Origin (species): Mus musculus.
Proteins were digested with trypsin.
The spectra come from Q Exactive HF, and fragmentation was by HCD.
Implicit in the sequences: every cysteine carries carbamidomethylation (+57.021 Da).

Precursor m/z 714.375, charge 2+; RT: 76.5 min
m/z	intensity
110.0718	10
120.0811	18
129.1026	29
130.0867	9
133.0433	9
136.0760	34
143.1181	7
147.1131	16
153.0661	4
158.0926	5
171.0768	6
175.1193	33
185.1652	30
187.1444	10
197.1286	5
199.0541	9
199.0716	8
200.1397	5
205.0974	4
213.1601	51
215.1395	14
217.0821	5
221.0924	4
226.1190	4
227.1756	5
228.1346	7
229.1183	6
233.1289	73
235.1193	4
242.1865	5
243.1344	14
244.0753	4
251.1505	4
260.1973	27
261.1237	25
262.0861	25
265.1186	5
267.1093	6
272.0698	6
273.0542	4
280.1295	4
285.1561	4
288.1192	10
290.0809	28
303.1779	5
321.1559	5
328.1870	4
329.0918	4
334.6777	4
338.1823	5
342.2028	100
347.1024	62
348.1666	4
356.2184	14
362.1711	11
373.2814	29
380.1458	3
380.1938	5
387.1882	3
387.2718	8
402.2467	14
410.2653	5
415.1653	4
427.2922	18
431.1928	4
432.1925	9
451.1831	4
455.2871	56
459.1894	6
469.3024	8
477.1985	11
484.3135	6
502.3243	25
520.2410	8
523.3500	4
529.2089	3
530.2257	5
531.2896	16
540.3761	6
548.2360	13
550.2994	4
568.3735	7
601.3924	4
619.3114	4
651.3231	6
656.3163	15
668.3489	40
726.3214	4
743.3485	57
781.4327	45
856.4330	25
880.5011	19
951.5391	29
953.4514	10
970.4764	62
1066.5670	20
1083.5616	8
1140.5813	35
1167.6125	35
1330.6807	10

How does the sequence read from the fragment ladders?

The precursor appears at m/z 714.375 with charge 2+; its neutral mass is 1426.735 Da.

y series, C-terminal end first, starting from the mass of water plus a proton (19.018):
y1 175.1193: +156.1015 = R
y2 303.1779: +128.0586 = Q
y3 402.2467: +99.0688 = V
y4 531.2896: +129.0429 = E
y5 668.3489: +137.0593 = H
y6 781.4327: +113.0838 = L/I
y7 880.5011: +99.0684 = V
y8 951.5391: +71.0380 = A
y9 1066.5670: +115.0279 = D
y10 1167.6125: +101.0455 = T
y11 1330.6807: +163.0682 = Y
Gap between the last y ion and the whole peptide (MH+): 97.06 = P

The b-ion series, read from the N-terminus, with a start of 1.007 (one proton):
b2 261.1237: +260.1164 = a mass that would fit L/I + M(+15.99), or P + Y
b3 362.1711: +101.0474 = T
b4 477.1985: +115.0274 = D
b5 548.2360: +71.0375 = A

Spectrum assigned to PYTDAVIHEVQR (calc. 1426.720 Da). These steps cannot tell L from I.

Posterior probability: 0.90
What each peak is: 233.1289 is a(2), 781.4327 is y(6), 668.3489 is y(5), 1167.6125 is y(10), 136.0760 is Y immonium, 175.1193 is y(1), 951.5391 is y(8), 261.1237 is b(2), 1066.5670 is y(9), 880.5011 is y(7), 531.2896 is y(4), 402.2467 is y(3), 548.2360 is b(5), 362.1711 is b(3), 477.1985 is b(4), 1330.6807 is y(11), 110.0718 is H immonium, 288.1192 is internal-TDA, 520.2410 is a(5), 459.1894 is b(4)-H2O, 651.3231 is y(5)-NH3, 303.1779 is y(2), 380.1938 is internal-IHE, 158.0926 is y(1)-NH3, 530.2257 is b(5)-H2O, 451.1831 is internal-YTDA, 380.1458 is internal-YTD, 387.1882 is internal-TDAV